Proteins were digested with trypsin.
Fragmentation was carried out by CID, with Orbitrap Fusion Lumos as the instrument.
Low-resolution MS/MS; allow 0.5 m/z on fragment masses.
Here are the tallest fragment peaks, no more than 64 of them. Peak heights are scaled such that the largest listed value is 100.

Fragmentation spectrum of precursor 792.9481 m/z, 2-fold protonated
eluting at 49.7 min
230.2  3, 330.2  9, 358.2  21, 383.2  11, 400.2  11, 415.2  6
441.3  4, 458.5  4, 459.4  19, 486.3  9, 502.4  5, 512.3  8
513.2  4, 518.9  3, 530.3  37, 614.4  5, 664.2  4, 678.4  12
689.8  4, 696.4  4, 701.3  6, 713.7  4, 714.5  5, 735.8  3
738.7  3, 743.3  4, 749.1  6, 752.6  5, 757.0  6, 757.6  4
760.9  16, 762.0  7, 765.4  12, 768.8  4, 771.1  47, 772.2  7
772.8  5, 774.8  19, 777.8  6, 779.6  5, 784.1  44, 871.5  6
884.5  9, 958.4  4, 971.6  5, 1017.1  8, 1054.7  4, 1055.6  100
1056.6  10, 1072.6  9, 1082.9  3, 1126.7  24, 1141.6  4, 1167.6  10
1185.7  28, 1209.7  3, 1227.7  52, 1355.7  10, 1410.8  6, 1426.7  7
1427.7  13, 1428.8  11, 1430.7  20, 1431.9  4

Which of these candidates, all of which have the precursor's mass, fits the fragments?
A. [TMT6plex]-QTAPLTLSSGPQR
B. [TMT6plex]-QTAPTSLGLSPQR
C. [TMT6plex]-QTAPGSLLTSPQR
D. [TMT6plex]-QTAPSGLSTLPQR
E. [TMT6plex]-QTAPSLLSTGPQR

D, which is [TMT6plex]-QTAPSGLSTLPQR. Ion types: b and y; matched: 11 for A, 11 for B, 14 for C, 19 for D and 13 for E.

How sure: 99%
Peak annotations: a1 at 330.2 | b1 at 358.2 | y3-NH3 at 383.2 | y3 at 400.2 | b2-H2O at 441.3 | b2 at 459.4 | a3 at 502.4 | b3-H2O at 512.3 | b3 at 530.3 | y5 at 614.4 | b5-H2O at 696.4 | y6 at 701.3 | b5 at 714.5 | parent-H2O 2+ at 784.1 | y8 at 871.5 | b7 at 884.5 | y9 at 958.4 | b8 at 971.6 | b9-H2O at 1054.7 | y10 at 1055.6 | y10 isotope at 1056.6 | b9 at 1072.6 | y11 at 1126.7 | b10-H2O at 1167.6 | b10 at 1185.7 | y12-H2O at 1209.7 | y12 at 1227.7 | b12 at 1410.8